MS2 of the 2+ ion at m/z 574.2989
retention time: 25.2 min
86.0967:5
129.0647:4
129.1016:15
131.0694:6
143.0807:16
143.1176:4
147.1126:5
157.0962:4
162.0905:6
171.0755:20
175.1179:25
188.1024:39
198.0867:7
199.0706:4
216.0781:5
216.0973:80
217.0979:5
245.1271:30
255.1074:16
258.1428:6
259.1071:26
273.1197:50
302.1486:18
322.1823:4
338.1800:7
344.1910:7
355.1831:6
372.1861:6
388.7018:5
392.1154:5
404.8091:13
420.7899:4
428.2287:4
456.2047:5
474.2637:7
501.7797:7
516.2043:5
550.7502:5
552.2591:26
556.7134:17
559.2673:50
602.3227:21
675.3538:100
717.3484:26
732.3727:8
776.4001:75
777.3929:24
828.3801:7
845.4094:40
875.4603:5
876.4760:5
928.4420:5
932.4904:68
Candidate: NTGVTPQQFR
Reliability: 0.99
PTMs: none
Elemental formula: C49H78N16O16
Theoretical neutral mass: 1146.5782 Da
Matched intensity: 55%
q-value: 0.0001
Protein: General negative regulator of transcription subunit 1 (CDC39, P25655)
Measured neutral mass: 1146.583 Da
Stretches of unproven order: N1-T2, P6-Q8
Peaks accounted for:
| m/z | ion |
|---|---|
| 675.3538 | y5 |
| 216.0973 | b2 |
| 776.4001 | y6 |
| 932.4904 | y8 |
| 273.1197 | b3 |
| 188.1024 | a2 |
| 175.1179 | y1 |
| 255.1074 | b3-H2O |
| 129.1016 | int GV-CO |
| 344.1910 | a4 |
| 338.1800 | y5++ |
| 198.0867 | b2-H2O |
| 372.1861 | b4 |
| 258.1428 | int TGV |
| 456.2047 | b5-NH3 |
| 388.7018 | y6++ |
| 875.4603 | y7 |
| 217.0979 | b2 M+1 |
| 322.1823 | y2 |
| 199.0706 | b2-NH3 |
| 157.0962 | int GV |

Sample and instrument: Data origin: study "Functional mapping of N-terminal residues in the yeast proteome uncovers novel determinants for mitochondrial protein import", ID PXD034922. Source species: Saccharomyces cerevisiae. Sample details: strain: BY4741; material: cells; genotype: NAT3-protein A tagged; treatment: bait Nat3p (NatB); extract: IgG affinity purification of translating ribosomes (sel-TRAP). enzyme=trypsin. Instrument: Q Exactive, HCD.